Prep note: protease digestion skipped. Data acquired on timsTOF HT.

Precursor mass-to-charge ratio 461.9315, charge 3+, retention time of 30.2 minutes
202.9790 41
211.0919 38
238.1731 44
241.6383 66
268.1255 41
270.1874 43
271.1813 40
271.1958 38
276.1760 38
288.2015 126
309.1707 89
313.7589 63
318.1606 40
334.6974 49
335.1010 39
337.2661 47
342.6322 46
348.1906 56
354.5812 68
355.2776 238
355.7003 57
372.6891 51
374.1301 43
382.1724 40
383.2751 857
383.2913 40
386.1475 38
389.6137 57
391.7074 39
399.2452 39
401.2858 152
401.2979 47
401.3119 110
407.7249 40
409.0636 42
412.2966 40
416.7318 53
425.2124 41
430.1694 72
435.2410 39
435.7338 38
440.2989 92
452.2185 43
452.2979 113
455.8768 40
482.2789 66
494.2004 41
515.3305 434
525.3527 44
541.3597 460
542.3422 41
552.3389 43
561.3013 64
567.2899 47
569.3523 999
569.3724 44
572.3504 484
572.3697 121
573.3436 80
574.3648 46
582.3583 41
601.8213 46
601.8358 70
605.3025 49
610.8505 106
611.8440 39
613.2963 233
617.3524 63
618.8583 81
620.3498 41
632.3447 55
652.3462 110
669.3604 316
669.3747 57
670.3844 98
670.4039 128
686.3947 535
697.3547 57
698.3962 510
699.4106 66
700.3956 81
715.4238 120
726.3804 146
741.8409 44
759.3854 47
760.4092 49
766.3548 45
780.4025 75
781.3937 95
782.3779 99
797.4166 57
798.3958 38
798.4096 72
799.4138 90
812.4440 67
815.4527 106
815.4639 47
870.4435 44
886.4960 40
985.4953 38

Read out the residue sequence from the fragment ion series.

Precursor m/z 461.9315 at 3+ works out to 1382.773 Da neutral mass.

y-ion ladder, read starting at the C-terminus, from H2O plus a proton (19.018):
y2 288.2015: +269.1837 = possibly L/I + R
y3 401.2858: +113.0843 = L/I
y4 515.3305: +114.0447 = N
y5 572.3504: +57.0199 = G
y6 686.3947: +114.0443 = N
Beyond the last y ion, up to the whole peptide (MH+): 697.39 = an unassigned stretch

Start at 1.007 (a proton) and follow the b series from the N-terminus:
b2 270.1874: +269.1801 = possibly L/I + R
b3 383.2751: +113.0877 = L/I
b4 569.3523: +186.0772 = W
b5 698.3962: +129.0439 = E
b6 812.4440: +114.0478 = N

Combined: [269.1801]LWENGNL[269.1837]. These steps give only the mass of each gap. L = Leu or Ile.

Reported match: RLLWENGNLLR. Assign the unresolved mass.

RL accounts for the 269.1801 gap (calc. 269.185).
LR accounts for the 269.1837 gap (calc. 269.185).
Its calculated mass is 1382.778 Da, and the precursor gives 1382.773.

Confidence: 0.99
Annotated peaks: 569.3523 b4+; 383.2751 b3+; 686.3947 y6+; 698.3962 b5+; 572.3504 y5+; 541.3597 a4+; 515.3305 y4+; 355.2776 a3+; 401.2858 y3+; 670.4039 a5+; 288.2015 y2+; 430.1694 int(WEN); 798.4096 y7-NH3+; 812.4440 b6+; 669.3747 y6-NH3+; 797.4166 y7-H2O+; 270.1874 b2+; 552.3389 b4-NH3+; 271.1813 y2-NH3+; 435.2410 b7++; 276.1760 b4-H2O++